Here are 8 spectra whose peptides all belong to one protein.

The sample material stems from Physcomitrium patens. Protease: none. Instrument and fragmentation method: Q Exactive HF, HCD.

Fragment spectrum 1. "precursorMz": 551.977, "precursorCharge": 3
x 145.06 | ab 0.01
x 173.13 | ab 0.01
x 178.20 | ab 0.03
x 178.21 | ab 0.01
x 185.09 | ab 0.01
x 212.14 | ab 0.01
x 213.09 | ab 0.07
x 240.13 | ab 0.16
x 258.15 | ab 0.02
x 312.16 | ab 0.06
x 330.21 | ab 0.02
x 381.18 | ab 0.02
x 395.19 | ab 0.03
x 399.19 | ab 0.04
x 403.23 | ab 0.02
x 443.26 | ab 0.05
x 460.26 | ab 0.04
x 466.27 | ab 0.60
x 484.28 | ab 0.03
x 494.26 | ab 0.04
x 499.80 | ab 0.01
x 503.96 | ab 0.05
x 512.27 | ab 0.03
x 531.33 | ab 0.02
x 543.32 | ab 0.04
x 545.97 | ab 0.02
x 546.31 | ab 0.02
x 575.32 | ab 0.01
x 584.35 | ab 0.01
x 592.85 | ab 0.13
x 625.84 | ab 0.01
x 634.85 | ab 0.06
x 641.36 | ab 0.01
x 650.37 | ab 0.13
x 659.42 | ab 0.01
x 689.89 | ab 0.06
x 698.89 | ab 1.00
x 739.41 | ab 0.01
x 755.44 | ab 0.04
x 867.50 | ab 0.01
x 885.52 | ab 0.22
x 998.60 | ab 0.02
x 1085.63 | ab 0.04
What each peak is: 145.06 = b2, 185.09 = internal PD-CO, 213.09 = internal PD, 240.13 = b3-H2O, 258.15 = b3, 312.16 = internal PDV, 330.21 = y6 2+, 399.19 = internal PDVS, 403.23 = y4, 443.26 = y8 2+, 466.27 = y13 3+, 499.80 = y9 2+, 503.96 = y14 3+, 512.27 = internal PDVSL, 531.33 = y5, 543.32 = y10 2+, 545.97 = prec-H2O 3+, 546.31 = prec-H2O 3+ iso1, 584.35 = y11-NH3 2+, 592.85 = y11 2+, 641.36 = y12-H2O 2+, 650.37 = y12 2+, 659.42 = y6, 689.89 = y13-H2O 2+, 698.89 = y13 2+, 755.44 = y14 2+, 867.50 = y8-H2O, 885.52 = y8, 998.60 = y9, 1085.63 = y10
Peptide matches:
1. GSLPDVSLPEKKAGQK (99%)

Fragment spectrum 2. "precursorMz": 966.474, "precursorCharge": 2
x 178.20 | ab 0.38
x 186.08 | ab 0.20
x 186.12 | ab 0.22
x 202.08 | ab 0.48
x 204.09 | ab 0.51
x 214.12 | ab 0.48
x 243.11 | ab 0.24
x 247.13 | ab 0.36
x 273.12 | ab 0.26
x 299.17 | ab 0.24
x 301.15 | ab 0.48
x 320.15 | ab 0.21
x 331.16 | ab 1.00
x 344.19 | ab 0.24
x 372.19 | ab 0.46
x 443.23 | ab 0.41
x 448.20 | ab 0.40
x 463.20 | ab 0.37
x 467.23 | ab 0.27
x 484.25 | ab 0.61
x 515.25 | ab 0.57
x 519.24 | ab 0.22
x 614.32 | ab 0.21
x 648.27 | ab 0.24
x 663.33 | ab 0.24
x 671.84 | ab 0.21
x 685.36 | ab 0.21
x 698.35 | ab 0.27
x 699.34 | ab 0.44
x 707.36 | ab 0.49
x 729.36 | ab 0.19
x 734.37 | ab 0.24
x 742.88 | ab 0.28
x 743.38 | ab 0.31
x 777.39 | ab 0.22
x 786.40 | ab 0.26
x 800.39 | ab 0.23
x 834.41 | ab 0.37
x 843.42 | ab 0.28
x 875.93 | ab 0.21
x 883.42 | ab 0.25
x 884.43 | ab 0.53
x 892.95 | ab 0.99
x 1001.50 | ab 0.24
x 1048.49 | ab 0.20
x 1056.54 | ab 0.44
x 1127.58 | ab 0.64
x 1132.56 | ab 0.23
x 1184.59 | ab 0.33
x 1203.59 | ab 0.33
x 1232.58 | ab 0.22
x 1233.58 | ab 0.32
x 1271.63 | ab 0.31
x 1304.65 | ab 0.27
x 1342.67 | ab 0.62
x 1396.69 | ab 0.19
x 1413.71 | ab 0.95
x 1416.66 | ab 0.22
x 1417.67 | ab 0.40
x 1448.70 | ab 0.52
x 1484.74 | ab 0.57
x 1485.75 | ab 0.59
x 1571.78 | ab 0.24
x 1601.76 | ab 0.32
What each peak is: 186.12 = internal NV-CO, 202.08 = internal SN, 214.12 = internal NV, 243.11 = internal QN, 247.13 = y2, 273.12 = internal ASN, 299.17 = b3, 301.15 = internal SNV, 372.19 = internal ASNV, 448.20 = y4, 467.23 = b5-NH3, 484.25 = b5, 519.24 = y5, 671.84 = b15 2+, 698.35 = b16-H2O 2+, 707.36 = b16 2+, 729.36 = b8, 742.88 = b17 2+, 743.38 = b17 2+ iso1, 777.39 = b18-H2O 2+, 786.40 = b18 2+, 800.39 = b9, 834.41 = b19-H2O 2+, 843.42 = b19 2+, 884.43 = b20-NH3 2+, 892.95 = b20 2+, 1056.54 = b11, 1127.58 = b12, 1132.56 = y12, 1203.59 = y13, 1271.63 = b14, 1304.65 = y14, 1342.67 = b15, 1396.69 = b16-NH3, 1413.71 = b16, 1448.70 = y16, 1484.74 = b17, 1485.75 = b17 iso1, 1571.78 = b18
Peptide matches:
1. GLQNAGSTAKQAGSAAASNVE (99%)
Another precursor seems to contribute: SPAPPSPPTSEPSPSPSPSQ, 2+, precursor 965.95. Ions: 331.16 = y3, 515.25 = y5, 883.42 = y9, 1048.49 = b11, 1232.58 = b13, 1416.66 = b15

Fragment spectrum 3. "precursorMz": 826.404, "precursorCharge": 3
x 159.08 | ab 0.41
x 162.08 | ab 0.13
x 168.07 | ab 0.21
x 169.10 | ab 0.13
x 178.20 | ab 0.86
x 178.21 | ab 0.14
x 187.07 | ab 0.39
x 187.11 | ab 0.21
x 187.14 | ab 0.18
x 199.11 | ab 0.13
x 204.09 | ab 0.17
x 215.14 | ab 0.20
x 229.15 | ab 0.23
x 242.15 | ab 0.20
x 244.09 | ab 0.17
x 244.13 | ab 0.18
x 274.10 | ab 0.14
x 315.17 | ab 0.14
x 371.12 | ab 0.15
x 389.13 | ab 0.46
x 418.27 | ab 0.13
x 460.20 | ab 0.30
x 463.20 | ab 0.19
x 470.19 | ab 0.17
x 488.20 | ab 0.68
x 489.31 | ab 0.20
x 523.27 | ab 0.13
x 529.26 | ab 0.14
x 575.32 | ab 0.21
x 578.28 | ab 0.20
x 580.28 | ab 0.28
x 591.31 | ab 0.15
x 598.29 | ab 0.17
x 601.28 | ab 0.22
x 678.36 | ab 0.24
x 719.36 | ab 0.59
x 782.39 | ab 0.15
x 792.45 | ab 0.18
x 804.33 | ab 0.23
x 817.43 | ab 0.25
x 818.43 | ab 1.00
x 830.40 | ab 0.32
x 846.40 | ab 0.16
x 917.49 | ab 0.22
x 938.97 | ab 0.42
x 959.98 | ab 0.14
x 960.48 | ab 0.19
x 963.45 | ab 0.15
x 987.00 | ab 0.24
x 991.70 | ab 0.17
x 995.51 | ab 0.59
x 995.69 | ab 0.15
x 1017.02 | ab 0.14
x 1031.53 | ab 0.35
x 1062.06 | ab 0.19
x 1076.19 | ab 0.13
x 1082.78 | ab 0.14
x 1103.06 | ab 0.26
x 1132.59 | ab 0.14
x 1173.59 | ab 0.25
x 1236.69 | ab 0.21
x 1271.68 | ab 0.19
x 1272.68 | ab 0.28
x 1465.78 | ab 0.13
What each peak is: 159.08 = a2, 187.07 = b2, 244.09 = internal NE, 274.10 = b3, 315.17 = internal TNV, 371.12 = b4-H2O, 389.13 = b4, 418.27 = y4, 460.20 = a5, 470.19 = b5-H2O, 488.20 = b5, 489.31 = y5, 601.28 = b6, 719.36 = y7, 817.43 = y16 2+, 818.43 = y8, 830.40 = b16 2+, 917.49 = y9, 938.97 = y18 2+, 987.00 = y19-NH3 2+, 995.51 = y19 2+, 1031.53 = y10, 1132.59 = y11
Peptide matches:
1. DASDVINEAKSNTTNVVDDAKSAL (99%)

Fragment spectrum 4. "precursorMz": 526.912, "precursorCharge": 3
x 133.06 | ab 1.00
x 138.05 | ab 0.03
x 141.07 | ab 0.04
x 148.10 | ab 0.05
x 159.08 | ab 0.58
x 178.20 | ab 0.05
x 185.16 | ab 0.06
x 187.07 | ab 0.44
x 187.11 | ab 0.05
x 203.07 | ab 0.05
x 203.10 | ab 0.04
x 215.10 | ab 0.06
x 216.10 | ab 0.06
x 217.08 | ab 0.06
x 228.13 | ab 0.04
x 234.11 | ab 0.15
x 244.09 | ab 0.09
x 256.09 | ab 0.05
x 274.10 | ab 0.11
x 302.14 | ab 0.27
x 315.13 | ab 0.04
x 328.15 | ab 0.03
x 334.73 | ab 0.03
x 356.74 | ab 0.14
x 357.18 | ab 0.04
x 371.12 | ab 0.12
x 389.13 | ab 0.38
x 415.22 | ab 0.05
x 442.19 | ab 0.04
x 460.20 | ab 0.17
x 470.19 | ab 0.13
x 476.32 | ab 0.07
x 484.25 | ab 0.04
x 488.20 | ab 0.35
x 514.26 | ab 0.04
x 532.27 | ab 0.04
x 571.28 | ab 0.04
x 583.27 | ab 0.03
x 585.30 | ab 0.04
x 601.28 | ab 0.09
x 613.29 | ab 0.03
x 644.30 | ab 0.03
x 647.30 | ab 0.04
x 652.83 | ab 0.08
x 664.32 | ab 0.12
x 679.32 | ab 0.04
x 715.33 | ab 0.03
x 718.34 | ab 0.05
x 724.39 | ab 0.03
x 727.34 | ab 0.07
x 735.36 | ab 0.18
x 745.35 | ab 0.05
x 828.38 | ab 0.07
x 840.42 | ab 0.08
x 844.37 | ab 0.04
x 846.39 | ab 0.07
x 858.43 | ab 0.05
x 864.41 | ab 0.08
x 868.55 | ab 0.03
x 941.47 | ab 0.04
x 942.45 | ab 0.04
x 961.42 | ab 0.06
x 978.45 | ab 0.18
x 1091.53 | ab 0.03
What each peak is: 133.06 = y1, 159.08 = a2, 187.07 = b2, 187.11 = internal DV-CO, 203.07 = internal SD, 203.10 = internal TT, 215.10 = internal DV, 216.10 = y2-H2O, 217.08 = y2-NH3, 228.13 = internal IN, 234.11 = y2, 244.09 = internal NE, 256.09 = b3-H2O, 274.10 = b3, 302.14 = internal SDV, 315.13 = internal NEA, 357.18 = internal INE, 371.12 = b4-H2O, 389.13 = b4, 415.22 = internal SDVI, 460.20 = a5, 470.19 = b5-H2O, 488.20 = b5, 583.27 = b6-H2O, 601.28 = b6, 647.30 = y6-NH3, 664.32 = y6, 715.33 = b7, 718.34 = y7-NH3, 735.36 = y7, 844.37 = b8, 846.39 = y8-H2O, 864.41 = y8, 961.42 = y9-NH3, 978.45 = y9, 1091.53 = y10
Peptide matches:
1. DASDVINEAKSNTTN (99%)

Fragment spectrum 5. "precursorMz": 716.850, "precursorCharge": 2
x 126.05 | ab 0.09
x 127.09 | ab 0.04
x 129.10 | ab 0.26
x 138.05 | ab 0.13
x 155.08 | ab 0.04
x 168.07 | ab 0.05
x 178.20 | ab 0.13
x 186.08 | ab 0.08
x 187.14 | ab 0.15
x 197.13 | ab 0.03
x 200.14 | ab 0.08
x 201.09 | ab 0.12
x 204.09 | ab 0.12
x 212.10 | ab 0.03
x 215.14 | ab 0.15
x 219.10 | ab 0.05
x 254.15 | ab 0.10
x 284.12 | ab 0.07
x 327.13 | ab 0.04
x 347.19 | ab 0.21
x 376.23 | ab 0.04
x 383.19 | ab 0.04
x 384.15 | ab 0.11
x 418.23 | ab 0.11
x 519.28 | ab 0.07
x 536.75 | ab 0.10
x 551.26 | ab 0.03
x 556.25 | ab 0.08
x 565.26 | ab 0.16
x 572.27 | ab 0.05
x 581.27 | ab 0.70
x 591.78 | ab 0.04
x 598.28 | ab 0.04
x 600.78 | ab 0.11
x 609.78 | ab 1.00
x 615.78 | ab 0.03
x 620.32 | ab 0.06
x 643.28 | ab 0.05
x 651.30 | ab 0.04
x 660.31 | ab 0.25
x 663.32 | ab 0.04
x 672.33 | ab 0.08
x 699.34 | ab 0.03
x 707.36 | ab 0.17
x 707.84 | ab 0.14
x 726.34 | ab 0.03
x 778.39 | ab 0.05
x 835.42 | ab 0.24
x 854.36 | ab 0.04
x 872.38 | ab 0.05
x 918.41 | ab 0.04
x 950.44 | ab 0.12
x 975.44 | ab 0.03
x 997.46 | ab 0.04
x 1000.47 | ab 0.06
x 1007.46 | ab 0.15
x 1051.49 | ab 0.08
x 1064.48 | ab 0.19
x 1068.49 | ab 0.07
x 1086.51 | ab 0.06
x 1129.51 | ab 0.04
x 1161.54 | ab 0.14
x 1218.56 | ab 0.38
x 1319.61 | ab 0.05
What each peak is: 127.09 = internal GP-CO, 155.08 = internal GP, 187.14 = a2, 197.13 = b2-H2O, 200.14 = internal AK, 201.09 = y2-H2O, 212.10 = internal GPG, 215.14 = b2, 219.10 = y2, 254.15 = b3-H2O, 327.13 = internal PGGD, 347.19 = y3, 384.15 = internal PGGDG, 418.23 = y4, 519.28 = y5, 572.27 = y13-H2O 2+, 581.27 = y13 2+, 598.28 = b7, 600.78 = y14-H2O 2+, 609.78 = y14 2+, 620.32 = y6, 651.30 = y15-H2O 2+, 660.31 = y15 2+, 663.32 = b15-H2O 2+, 672.33 = b15 2+, 707.36 = y7, 707.84 = prec-H2O 2+, 726.34 = b9, 778.39 = y8, 835.42 = y9, 950.44 = y10, 997.46 = b12-H2O, 1007.46 = y11, 1064.48 = y12, 1068.49 = b13-H2O, 1086.51 = b13, 1161.54 = y13, 1218.56 = y14, 1319.61 = y15
Peptide matches:
1. LTGPGGDGASTTAKEA (99%)

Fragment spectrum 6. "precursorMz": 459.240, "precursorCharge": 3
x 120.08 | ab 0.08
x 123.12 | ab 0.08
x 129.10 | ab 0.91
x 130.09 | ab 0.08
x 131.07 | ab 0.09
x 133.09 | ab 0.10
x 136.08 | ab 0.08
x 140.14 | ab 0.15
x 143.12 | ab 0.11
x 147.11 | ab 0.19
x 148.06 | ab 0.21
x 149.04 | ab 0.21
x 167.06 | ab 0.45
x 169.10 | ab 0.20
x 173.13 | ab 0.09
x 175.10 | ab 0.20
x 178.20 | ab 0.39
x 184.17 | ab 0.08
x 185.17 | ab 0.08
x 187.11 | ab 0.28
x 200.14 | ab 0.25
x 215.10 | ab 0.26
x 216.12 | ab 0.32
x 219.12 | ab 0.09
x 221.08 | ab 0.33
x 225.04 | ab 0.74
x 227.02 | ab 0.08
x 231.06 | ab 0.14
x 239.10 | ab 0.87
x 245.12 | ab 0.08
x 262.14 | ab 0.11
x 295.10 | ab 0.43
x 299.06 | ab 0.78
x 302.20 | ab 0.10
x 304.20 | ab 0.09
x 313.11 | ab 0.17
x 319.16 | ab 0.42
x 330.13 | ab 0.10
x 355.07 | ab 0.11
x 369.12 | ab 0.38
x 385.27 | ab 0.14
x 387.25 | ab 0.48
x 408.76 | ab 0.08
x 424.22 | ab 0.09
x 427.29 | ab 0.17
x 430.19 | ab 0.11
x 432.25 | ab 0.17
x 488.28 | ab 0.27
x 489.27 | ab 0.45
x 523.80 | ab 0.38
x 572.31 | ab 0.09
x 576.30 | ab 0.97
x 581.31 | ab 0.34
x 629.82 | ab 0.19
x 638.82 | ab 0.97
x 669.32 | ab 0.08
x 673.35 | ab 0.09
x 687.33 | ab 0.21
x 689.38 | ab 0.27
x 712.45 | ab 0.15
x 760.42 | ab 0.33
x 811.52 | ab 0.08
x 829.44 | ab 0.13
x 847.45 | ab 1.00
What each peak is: 129.10 = y1-H2O, 130.09 = y1-NH3, 147.11 = y1, 187.11 = a2, 200.14 = internal AK, 215.10 = b2, 231.06 = internal DD, 262.14 = y2, 319.16 = y3, 330.13 = b3, 430.19 = internal DDAK, 432.25 = y4, 488.28 = y10 2+, 489.27 = y5, 523.80 = y11 2+, 572.31 = y12-H2O 2+, 576.30 = y6, 581.31 = y12 2+, 629.82 = y13-H2O 2+, 638.82 = y13 2+, 669.32 = b7-H2O, 687.33 = b7, 689.38 = y7, 760.42 = y8, 829.44 = y9-H2O, 847.45 = y9
Peptide matches:
1. VDDAKSALSGLGDK (99%)

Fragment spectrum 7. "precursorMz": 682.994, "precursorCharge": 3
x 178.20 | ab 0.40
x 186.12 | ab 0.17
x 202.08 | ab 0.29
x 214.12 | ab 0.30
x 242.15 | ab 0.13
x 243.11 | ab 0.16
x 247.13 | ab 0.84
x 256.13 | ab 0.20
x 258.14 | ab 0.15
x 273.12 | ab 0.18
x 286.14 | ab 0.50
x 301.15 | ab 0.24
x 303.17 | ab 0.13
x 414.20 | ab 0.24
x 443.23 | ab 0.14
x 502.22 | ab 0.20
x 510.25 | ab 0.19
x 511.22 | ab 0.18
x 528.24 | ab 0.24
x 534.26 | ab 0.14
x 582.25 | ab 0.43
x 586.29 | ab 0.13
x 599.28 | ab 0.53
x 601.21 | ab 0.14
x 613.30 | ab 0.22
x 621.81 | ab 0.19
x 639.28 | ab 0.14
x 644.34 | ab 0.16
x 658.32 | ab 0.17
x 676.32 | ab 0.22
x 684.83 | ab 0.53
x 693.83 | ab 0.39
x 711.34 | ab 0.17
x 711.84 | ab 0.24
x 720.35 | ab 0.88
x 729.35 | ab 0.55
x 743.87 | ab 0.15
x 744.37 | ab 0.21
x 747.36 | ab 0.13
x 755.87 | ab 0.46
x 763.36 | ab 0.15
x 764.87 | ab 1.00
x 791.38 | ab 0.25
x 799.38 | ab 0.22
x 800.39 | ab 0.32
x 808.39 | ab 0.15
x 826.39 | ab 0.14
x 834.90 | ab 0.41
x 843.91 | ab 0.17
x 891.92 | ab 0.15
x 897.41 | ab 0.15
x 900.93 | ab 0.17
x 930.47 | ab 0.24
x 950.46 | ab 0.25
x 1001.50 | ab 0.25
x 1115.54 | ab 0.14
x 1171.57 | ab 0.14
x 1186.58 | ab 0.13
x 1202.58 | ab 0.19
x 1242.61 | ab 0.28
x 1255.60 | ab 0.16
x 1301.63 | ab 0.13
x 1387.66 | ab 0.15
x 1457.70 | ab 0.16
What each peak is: 186.12 = internal NV-CO, 202.08 = internal SN, 214.12 = internal NV, 242.15 = internal LQ, 243.11 = internal QN, 247.13 = y2, 258.14 = a3, 273.12 = internal ASN, 286.14 = b3, 301.15 = internal SNV, 414.20 = b4, 502.22 = y5-NH3, 511.22 = b5-NH3, 528.24 = b5, 582.25 = b6-NH3, 586.29 = b12 2+, 599.28 = b6, 613.30 = b13-NH3 2+, 621.81 = b13 2+, 639.28 = b7-NH3, 684.83 = b15-H2O 2+, 693.83 = b15 2+, 720.35 = b16-H2O 2+, 729.35 = b16 2+, 755.87 = b17-H2O 2+, 764.87 = b17 2+, 791.38 = b18-H2O 2+, 800.39 = b18 2+, 808.39 = y18-H2O 2+, 834.90 = b19-H2O 2+, 843.91 = b19 2+, 891.92 = b20-H2O 2+, 897.41 = b10-H2O, 900.93 = b20 2+, 950.46 = b21 2+, 1171.57 = b12, 1186.58 = y13-NH3, 1242.61 = b13, 1457.70 = b16
Peptide matches:
1. DGLQNAGSTAKQAGSAAASNVE (99%)

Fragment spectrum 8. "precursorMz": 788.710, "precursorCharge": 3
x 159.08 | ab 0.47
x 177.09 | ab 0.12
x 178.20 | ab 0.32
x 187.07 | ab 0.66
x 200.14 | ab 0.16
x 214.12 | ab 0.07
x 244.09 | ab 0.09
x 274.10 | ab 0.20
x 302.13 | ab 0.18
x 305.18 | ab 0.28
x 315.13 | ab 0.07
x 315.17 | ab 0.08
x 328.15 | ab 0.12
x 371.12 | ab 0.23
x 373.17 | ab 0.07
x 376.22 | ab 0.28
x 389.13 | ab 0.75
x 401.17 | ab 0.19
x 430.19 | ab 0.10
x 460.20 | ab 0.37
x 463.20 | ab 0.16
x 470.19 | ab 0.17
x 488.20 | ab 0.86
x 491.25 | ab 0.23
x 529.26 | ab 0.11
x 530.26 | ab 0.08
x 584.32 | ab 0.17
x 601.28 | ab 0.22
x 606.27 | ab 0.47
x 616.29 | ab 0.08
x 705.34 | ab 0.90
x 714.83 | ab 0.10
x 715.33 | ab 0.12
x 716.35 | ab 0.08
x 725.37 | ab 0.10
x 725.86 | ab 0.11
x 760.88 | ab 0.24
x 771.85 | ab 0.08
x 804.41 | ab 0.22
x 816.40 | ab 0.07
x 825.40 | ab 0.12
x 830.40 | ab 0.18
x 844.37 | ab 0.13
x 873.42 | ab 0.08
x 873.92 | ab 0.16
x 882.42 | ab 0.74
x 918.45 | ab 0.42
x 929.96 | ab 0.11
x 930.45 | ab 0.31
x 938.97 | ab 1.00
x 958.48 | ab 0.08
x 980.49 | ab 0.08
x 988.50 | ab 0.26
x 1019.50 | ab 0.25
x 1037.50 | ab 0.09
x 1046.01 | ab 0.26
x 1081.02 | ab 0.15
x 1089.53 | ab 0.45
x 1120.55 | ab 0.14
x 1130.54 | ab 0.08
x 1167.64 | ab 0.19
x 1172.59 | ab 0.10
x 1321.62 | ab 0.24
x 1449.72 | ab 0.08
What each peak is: 159.08 = a2, 177.09 = y2, 187.07 = b2, 200.14 = internal AK, 214.12 = internal NV, 244.09 = internal NE, 274.10 = b3, 302.13 = internal SDV, 305.18 = y3, 315.13 = internal NEA, 315.17 = internal TNV, 371.12 = b4-H2O, 373.17 = internal ASDV, 376.22 = y4, 389.13 = b4, 401.17 = internal VDDA, 430.19 = internal DDAK, 460.20 = a5, 470.19 = b5-H2O, 488.20 = b5, 491.25 = y5, 601.28 = b6, 606.27 = y6, 705.34 = y7, 714.83 = b14-H2O 2+, 715.33 = b7, 716.35 = y14-H2O 2+, 725.37 = y14 2+, 725.86 = y14 2+ iso1, 760.88 = y15 2+, 771.85 = b15-H2O 2+, 804.41 = y8, 816.40 = y16-H2O 2+, 825.40 = y16 2+, 830.40 = b16 2+, 844.37 = b8, 873.42 = y17-H2O 2+, 873.92 = y17-NH3 2+, 882.42 = y17 2+, 918.45 = y9, 929.96 = y18-H2O 2+, 930.45 = y18-NH3 2+, 938.97 = y18 2+, 988.50 = y19 2+, 1019.50 = y10, 1037.50 = y20-NH3 2+, 1046.01 = y20 2+, 1081.02 = y21-NH3 2+, 1089.53 = y21 2+, 1120.55 = y11, 1130.54 = b11, 1321.62 = y13, 1449.72 = y14
Peptide matches:
1. DASDVINEAKSNTTNVVDDAKSA (99%)

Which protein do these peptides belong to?
Uncharacterized protein (LOC112272658, A0A2K1IX92).

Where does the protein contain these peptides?
LTGPGGDGASTTAKEA (93-108), DGLQNAGSTAKQAGSAAASNVE (129-150), GLQNAGSTAKQAGSAAASNVE (130-150), DASDVINEAKSNTTN (201-215), DASDVINEAKSNTTNVVDDAKSA (201-223), DASDVINEAKSNTTNVVDDAKSAL (201-224), VDDAKSALSGLGDK (217-230), GSLPDVSLPEKKAGQK (262-277).

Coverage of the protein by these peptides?
That is 84 of 278 residues, so 30%.